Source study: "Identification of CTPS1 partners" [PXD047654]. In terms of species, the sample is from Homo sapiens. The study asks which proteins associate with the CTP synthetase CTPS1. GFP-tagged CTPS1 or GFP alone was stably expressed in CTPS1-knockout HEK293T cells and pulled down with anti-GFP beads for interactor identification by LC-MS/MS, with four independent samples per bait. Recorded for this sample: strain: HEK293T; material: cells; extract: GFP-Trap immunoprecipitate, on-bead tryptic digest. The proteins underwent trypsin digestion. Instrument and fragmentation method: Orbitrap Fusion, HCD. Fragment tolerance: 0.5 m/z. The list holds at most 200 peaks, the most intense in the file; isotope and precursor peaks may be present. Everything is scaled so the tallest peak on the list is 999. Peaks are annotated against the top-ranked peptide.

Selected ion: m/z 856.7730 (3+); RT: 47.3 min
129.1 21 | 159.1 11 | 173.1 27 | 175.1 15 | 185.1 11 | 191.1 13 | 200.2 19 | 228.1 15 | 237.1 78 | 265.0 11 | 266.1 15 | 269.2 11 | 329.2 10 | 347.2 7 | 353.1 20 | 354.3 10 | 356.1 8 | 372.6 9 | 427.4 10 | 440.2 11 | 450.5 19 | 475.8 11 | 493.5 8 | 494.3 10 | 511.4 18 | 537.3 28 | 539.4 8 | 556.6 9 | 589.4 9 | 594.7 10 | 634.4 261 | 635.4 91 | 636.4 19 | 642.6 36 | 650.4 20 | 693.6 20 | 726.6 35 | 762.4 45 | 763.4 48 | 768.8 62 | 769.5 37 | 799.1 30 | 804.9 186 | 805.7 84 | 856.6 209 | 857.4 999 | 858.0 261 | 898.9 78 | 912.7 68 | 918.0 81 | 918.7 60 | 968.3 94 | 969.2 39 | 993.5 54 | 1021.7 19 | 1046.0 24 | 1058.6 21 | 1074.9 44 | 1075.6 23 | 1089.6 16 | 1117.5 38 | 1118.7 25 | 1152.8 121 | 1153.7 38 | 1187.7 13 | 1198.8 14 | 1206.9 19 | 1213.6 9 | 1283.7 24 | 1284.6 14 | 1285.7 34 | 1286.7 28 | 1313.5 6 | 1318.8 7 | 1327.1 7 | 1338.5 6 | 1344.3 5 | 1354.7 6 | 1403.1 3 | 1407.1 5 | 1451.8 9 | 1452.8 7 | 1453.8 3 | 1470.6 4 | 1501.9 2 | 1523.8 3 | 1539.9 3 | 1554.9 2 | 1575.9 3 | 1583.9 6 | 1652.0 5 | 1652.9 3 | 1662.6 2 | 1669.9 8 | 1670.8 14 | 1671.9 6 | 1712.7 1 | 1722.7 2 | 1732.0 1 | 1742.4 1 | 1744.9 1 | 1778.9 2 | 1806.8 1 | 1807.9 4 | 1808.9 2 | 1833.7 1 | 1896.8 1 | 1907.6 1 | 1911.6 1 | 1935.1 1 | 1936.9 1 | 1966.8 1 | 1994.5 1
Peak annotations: [(175.1, "y1"), (440.2, "y4"), (537.3, "y5"), (269.2, "y5++"), (634.4, "y6"), (762.4, "y7"), (450.5, "y8++"), (1283.7, "y12"), (642.6, "y12++"), (1354.7, "y13"), (1451.8, "y14"), (693.6, "y19+++"), (1152.8, "y21++"), (768.8, "y21+++"), (265.0, "b2"), (1117.5, "b9"), (1285.7, "b11"), (1669.9, "b15"), (968.3, "b17++"), (799.1, "b22+++"), (237.1, "a2"), (1089.6, "a9"), (635.4, "y6 iso1"), (1118.7, "b9 iso1"), (1284.6, "y12 iso1"), (1286.7, "b11 iso1"), (1452.8, "y14 iso1")]
Ranked matches:
#1 TYPEERMPLPAPSLSHQPPPAPR	0.99
Modified residues: none
Molecular formula: C115H178N32O33S
Precursor error: +0.7 ppm
Bonds covered: 11 of 22
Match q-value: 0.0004
From protein: YLP motif-containing protein 1 (YLPM1, P49750)
Location: 1787-1809
Observed mass: 2567.297 Da
Order taken from the database: T1-Y2, P3-E4, E5-L9, P12-S15, P20-P22